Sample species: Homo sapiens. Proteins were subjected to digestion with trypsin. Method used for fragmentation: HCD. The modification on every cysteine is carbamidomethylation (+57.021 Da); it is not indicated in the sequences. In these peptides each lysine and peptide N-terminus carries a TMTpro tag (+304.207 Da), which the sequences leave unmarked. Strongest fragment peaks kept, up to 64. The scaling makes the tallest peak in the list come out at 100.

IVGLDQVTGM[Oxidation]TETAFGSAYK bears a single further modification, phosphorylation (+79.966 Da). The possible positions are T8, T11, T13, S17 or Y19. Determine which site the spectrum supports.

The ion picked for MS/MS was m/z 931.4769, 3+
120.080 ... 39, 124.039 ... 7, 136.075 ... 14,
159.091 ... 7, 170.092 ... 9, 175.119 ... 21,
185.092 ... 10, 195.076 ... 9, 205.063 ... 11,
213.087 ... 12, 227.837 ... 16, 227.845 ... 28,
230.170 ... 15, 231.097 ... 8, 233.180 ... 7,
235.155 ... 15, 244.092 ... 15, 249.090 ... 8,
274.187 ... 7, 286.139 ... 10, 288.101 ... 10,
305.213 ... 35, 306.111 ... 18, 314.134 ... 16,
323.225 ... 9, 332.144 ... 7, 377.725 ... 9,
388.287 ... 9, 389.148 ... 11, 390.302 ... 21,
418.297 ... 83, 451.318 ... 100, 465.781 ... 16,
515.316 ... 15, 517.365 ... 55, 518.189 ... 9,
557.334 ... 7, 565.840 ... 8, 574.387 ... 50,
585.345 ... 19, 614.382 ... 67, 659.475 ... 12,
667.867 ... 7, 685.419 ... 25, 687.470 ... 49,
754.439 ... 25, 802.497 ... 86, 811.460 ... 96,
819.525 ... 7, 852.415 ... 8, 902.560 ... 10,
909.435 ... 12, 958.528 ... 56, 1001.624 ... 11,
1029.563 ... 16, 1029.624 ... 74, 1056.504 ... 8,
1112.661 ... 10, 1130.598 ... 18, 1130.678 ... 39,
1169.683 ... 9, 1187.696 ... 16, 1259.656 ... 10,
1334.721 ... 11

The site is S17, and the peptide is written IVGLDQVTGM[Oxidation]TETAFGS[Phospho]AYK. The modification must be on S17, not on Y19, to fit y2 at 614.382 and y3 at 685.419. Ion evidence (y4 at 852.415, y5 at 909.435 and y6 at 1056.504) fits S17, not T13. The signal assigned to y4 at 852.415, y5 at 909.435 and y6 at 1056.504 is compatible with S17 and not with T11.

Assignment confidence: 99%
Fragment matches:
- 120.080: immonium F
- 136.075: immonium Y
- 205.063: int. GM[Oxidation]
- 213.087: int. TE-H2O
- 231.097: int. TE
- 244.092: int. DQ
- 249.090: int. M[Oxidation]T
- 286.139: int. GLD
- 288.101: int. TGM[Oxidation]-H2O
- 305.213: tag ion
- 306.111: int. TGM[Oxidation]
- 314.134: int. TET-H2O
- 332.144: int. TET
- 377.725: y4-H3PO4++
- 390.302: a1
- 418.297: b1
- 451.318: y1
- 517.365: b2
- 574.387: b3
- 614.382: y2
- 659.475: a4
- 685.419: y3
- 687.470: b4
- 754.439: y4-H3PO4
- 802.497: b5
- 811.460: y5-H3PO4
- 852.415: y4
- 909.435: y5
- 958.528: y6-H3PO4
- 1001.624: a7
- 1029.563: y7-H3PO4
- 1029.624: b7
- 1056.504: y6
- 1112.661: b8-H2O
- 1130.678: b8
- 1169.683: b9-H2O
- 1187.696: b9
- 1259.656: y9-H3PO4
- 1334.721: b10